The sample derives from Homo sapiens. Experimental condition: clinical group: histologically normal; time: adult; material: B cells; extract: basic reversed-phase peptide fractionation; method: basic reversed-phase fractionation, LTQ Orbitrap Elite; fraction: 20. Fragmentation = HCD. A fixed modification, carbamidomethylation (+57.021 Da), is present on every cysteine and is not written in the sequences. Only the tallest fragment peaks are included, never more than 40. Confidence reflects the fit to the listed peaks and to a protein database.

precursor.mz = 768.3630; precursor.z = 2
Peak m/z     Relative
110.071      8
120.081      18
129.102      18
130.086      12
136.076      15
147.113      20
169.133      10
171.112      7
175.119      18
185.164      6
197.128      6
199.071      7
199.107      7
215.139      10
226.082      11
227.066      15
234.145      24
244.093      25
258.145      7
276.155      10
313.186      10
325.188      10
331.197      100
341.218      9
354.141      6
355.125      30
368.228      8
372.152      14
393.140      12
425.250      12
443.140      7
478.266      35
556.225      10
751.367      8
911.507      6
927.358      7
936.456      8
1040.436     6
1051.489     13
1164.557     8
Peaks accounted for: y1 +K at 147.113, y2 +S at 234.145, y3 +P at 331.197, y4 +F at 478.266, y8 at 936.456, y9 +D at 1051.489, b2 +QD at 244.093, b3 +Q at 372.152, y1-H2O at 129.102, y1-NH3 at 130.086, y3-H2O at 313.186, b2-H2O at 226.082, b2-NH3 at 227.066, b3-H2O at 354.141, b3-NH3 at 355.125, b8-H2O at 927.358, int. TL-H2O at 197.128, int. TL at 215.139, F immonium at 120.081
Likeliest peptide: QDQLDDETLFPSK, probability 0.99
Modified residues: none
Formula: C66H102N16O26
Calculated mass: 1534.7151 Da
Mass error: -2.4 ppm
Residues whose order the peaks leave open: Q1-D2, D6-L9